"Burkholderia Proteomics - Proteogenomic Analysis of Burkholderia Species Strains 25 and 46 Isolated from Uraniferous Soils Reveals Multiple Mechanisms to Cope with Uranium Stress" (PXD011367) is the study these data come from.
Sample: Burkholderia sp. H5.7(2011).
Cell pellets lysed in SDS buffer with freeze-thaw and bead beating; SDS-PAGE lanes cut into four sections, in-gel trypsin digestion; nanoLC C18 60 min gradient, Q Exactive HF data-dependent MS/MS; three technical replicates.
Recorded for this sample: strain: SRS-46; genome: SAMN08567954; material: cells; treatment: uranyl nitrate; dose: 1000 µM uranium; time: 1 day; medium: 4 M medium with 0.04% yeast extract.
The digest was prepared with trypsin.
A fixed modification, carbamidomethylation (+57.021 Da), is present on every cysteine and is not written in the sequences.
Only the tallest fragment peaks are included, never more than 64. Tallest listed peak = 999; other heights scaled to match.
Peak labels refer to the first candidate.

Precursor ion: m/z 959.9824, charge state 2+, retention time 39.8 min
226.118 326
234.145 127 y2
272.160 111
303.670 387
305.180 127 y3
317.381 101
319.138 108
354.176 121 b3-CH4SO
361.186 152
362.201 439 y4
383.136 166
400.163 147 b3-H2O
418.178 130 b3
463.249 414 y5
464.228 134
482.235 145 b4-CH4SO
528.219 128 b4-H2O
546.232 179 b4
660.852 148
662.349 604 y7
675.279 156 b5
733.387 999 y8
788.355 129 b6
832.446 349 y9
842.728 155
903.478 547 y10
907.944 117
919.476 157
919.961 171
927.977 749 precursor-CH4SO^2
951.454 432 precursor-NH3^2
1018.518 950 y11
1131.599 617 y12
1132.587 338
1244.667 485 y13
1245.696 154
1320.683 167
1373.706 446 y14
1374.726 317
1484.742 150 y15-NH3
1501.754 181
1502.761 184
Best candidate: M(ox)NK(fo)QELIDAVAAQTGASK (more likely than not) or (fo)-M(ox)NKQELIDAVAAQTGASK (less likely)